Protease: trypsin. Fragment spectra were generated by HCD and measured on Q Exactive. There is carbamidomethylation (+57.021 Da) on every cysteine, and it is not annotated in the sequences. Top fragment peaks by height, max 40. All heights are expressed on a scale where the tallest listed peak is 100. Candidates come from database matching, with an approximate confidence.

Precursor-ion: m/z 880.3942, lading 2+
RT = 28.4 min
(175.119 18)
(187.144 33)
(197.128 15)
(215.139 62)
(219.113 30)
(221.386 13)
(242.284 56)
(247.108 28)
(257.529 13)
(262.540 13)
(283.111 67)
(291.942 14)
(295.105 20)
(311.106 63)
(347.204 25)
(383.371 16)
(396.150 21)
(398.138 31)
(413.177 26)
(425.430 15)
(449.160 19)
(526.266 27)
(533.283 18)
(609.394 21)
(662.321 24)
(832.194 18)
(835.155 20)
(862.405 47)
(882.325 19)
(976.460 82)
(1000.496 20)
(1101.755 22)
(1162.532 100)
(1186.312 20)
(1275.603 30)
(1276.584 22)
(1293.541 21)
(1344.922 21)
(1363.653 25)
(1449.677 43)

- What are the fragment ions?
  - 175.119: y1 +R
- 347.204: y3 +AT
- 533.283: y4 +W
- 662.321: y5 +E
- 862.405: y7 +AE
- 1162.532: y9 +WN
- 1275.603: y10 +L
- 1449.677: y12 +SS
- 311.106: b2 +M(+15.99)Y
- 398.138: b3 +S
- 247.108: b2-CH4SO
- 283.111: a2

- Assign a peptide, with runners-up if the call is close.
  M(+15.99)YSSLWNAEEWATR (prob. 0.99)

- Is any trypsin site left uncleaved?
  No.

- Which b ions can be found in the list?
  b2 and b3.